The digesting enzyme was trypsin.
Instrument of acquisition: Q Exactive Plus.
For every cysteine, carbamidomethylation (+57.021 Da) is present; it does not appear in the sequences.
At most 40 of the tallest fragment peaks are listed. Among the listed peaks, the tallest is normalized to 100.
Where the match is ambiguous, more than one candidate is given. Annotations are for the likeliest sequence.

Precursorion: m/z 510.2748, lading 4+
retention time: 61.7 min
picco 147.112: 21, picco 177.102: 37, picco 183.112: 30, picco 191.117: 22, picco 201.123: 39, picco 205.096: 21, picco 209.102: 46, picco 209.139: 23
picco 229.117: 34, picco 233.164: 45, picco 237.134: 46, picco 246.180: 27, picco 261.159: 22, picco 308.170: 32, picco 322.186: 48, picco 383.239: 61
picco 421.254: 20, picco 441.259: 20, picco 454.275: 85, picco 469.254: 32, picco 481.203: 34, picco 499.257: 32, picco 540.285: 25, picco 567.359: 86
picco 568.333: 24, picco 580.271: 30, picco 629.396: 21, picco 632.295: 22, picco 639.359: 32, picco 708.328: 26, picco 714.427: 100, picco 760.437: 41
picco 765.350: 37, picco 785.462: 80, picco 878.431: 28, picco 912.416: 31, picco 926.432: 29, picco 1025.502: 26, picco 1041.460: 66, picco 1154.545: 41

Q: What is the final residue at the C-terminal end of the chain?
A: Lysine [K].

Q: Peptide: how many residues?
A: Length: 18 residues.

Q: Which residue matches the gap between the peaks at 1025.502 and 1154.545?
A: Between the peaks lies a gap of 129.043, matching glutamate (E), for which the residue mass is 129.043.

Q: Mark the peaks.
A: y1 147.11, y2 246.18, y3 383.24, y4 454.28, y5 567.36, y6 714.43, y7 785.46, b2 229.12, b8 878.43, b9 1025.50, b10 1154.55, a2 201.12, int GF-CO 177.10, int GF 205.10, int AH 209.10, int HV-CO 209.14, int FL-CO 233.16, int HV 237.13, int FL 261.16, int AHV 308.17, int LAH 322.19, int LAHV 421.25, int FLAH 469.25, int DVEH 481.20

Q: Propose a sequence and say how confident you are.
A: IDVEHVQGFEVAFLAHVK
Match confidence: 0.99

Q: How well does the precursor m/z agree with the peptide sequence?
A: Compared with the calculated m/z (510.2744), the error amounts to +0.8 ppm.